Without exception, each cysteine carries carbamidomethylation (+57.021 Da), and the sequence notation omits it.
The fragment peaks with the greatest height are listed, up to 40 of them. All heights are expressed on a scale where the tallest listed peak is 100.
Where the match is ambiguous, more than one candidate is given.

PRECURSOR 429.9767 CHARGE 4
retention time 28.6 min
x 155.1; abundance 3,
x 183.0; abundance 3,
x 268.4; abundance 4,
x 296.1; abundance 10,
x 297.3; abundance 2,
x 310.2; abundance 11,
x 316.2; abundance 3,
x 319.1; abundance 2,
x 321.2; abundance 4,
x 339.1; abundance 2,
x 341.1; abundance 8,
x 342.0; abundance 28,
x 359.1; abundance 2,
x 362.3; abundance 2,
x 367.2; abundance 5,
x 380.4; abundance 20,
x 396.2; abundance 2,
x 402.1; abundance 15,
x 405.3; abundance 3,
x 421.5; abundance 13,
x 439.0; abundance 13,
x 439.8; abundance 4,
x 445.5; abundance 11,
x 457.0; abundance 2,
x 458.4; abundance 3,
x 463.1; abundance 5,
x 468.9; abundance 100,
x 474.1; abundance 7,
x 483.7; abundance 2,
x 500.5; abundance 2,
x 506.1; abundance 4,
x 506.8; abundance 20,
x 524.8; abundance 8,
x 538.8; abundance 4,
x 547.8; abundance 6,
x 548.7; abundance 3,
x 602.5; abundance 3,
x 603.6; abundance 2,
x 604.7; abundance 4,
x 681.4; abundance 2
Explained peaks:
mz,ion
310.2,y2 +YK
681.4,y5 +LEE
341.1,y5 2+
405.3,y6 2+ +K
602.5,y9 2+ +KEH
402.1,y9 3+
468.9,y11 3+ +AE
183.0,b2-H2O
296.1,b3-H2O
367.2,b4-H2O
439.0,y3 or y10-H2O 3+
Peptide matches:
  EALAEKEHKLEEYK, probability 99%
PTMs: none | Chemical formula: C76H121N19O26 | Monoisotopic mass: 1715.8730 Da | Mass error: +2.7 ppm | Share of listed intensity explained: 50% | Protein: Regulation of nuclear pre-mRNA domain-containing protein 1A (RPRD1A, Q96P16) | Location: 253-266 | Taxon: Homo sapiens

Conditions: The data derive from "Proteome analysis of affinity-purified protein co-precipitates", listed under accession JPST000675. Sample organism: Homo sapiens. Protein digestion was performed with trypsin. Fragments were measured at unit resolution, so match them within 0.5 m/z.